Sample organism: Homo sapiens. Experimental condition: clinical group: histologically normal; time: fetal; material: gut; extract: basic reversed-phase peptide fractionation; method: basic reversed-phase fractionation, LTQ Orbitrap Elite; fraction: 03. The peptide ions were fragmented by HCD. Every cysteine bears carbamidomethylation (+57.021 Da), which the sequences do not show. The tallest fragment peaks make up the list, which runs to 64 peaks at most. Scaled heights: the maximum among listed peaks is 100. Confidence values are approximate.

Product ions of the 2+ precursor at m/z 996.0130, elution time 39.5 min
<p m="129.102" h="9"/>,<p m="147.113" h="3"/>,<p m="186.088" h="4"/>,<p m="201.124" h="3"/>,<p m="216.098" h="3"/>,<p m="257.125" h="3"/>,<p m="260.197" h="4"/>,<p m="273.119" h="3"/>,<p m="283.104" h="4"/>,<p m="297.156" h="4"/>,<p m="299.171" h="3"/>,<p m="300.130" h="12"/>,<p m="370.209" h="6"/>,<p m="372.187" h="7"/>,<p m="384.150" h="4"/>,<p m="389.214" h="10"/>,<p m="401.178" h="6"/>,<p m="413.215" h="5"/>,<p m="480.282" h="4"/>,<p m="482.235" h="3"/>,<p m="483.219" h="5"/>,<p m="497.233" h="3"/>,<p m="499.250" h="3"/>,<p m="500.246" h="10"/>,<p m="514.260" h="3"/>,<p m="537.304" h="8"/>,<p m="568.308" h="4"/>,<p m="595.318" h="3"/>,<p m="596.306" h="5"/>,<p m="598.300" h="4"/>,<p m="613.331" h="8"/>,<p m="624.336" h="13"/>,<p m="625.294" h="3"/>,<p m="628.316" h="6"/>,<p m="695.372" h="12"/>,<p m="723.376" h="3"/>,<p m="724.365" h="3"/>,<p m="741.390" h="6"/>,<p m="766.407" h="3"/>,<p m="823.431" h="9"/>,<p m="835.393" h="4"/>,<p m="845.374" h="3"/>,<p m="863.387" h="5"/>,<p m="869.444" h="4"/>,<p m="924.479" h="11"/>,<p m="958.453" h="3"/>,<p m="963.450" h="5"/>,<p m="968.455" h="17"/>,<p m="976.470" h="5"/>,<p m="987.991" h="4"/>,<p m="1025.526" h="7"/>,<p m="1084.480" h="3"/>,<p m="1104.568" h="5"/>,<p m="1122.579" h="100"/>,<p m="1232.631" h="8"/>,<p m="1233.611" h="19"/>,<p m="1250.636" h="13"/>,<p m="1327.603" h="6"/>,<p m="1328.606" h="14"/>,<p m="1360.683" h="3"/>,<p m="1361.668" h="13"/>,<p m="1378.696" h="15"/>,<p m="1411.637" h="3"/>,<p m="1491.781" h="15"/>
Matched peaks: 147.113 [y1], 260.197 [y2], 480.282 [y4], 537.304 [y5], 624.336 [y6], 695.372 [y7], 766.407 [y8], 823.431 [y9], 924.479 [y10], 1025.526 [y11], 1122.579 [y12], 1250.636 [y13], 1378.696 [y14], 1491.781 [y15], 201.124 [b2], 372.187 [b4], 500.246 [b5], 613.331 [b6], 741.390 [b7], 869.444 [b8], 129.102 [y1-H2O], 1104.568 [y12-H2O], 1232.631 [y13-H2O], 1233.611 [y13-NH3], 1360.683 [y14-H2O], 1361.668 [y14-NH3], 297.156 [b3-H2O], 482.235 [b5-H2O], 483.219 [b5-NH3], 595.318 [b6-H2O], 596.306 [b6-NH3], 723.376 [b7-H2O], 724.365 [b7-NH3], 186.088 [int. GQ], 216.098 [int. TN], 257.125 [int. QQ], 273.119 [int. TNG], 299.171 [int. GQL], 300.130 [int. NGQ], 370.209 [int. QLQ], 401.178 [int. TNGQ], 413.215 [int. NGQL], 499.250 [int. PTTGAA]
Assignment: VTNGQLQQPTTGAASGGYIK (99%)
Chemical formula: C85H139N25O30
Intensity explained: 77%
Source protein: Synaptosomal-associated protein 23 (SNAP23, O00161)
Location: 122-141
Species: Homo sapiens